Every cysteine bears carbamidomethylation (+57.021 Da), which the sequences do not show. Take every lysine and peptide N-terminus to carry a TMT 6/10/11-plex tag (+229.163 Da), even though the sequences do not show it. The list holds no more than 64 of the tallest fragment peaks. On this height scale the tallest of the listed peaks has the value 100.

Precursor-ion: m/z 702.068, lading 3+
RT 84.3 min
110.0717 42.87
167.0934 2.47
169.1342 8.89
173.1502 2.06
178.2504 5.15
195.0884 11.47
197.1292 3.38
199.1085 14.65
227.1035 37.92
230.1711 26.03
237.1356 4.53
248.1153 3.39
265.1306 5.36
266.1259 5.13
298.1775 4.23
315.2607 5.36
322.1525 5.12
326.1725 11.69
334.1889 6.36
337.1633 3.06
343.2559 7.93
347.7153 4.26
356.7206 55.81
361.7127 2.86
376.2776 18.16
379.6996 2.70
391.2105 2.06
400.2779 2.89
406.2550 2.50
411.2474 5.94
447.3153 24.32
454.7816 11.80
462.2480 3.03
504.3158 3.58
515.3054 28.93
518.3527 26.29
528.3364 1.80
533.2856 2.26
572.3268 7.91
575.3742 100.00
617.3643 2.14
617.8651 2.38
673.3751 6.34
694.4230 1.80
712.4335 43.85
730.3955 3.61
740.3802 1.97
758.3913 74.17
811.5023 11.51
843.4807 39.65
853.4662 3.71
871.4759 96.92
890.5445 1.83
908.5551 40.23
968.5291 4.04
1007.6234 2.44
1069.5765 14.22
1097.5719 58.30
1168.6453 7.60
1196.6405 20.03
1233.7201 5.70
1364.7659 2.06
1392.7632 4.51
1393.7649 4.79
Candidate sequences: {"LGDGEGLPEVPVHGAAK": "high, 99%"}
Formula: C88[13C]8H156N22[15N]2O28
Calculated monoisotopic mass: 2103.1730 Da
Explained intensity: 95%
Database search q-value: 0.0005
Protein: NADH-quinone oxidoreductase subunit N (nuoN, B8FRJ7)
Observed mass: 2103.182 Da
Identified fragments:
mz,ion
110.0717,imm(H)
167.0934,int HG-CO
169.1342,int VP-CO
195.0884,int HG
197.1292,int VP
199.1085,int PE-CO
227.1035,int PE
230.1711,cleaved tag
237.1356,int VH
266.1259,int HGA
315.2607,a1+
326.1725,int PEV
334.1889,int PVH
337.1633,int HGAA
343.2559,b1+
356.7206,y5++
376.2776,y1+
391.2105,int PVHG
400.2779,b2+
406.2550,y6++
447.3153,y2+
454.7816,y7++
462.2480,int PVHGA
504.3158,y8++
515.3054,b3+
518.3527,y3+
533.2856,int PVHGAA
572.3268,b4+
575.3742,y4+
617.3643,y10++
617.8651,y10++ 13C
712.4335,y5+
730.3955,a6+
740.3802,b6-H2O+
758.3913,b6+
811.5023,y6+
843.4807,a7+
853.4662,b7-H2O+
871.4759,b7+
908.5551,y7+
968.5291,b8+
1007.6234,y8+
1069.5765,a9+
1097.5719,b9+
1168.6453,a10+
1196.6405,b10+
1233.7201,y10+
1364.7659,a12+
1392.7632,b12+
1393.7649,b12+ 13C

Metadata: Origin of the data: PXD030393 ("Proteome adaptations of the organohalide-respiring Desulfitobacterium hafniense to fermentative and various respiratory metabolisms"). Species of origin: Desulfitobacterium hafniense DCB-2. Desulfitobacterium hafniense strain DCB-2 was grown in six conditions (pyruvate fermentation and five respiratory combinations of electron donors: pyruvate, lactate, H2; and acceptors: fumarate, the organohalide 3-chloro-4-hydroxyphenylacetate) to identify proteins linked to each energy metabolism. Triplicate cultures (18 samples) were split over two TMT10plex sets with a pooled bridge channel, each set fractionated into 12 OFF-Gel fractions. Conditions of this sample: strain: DCB-2; material: cells; extract: OFF-Gel peptide fraction; fraction: 03. Digested with trypsin. Which instrument and fragmentation? Orbitrap Fusion Lumos and HCD.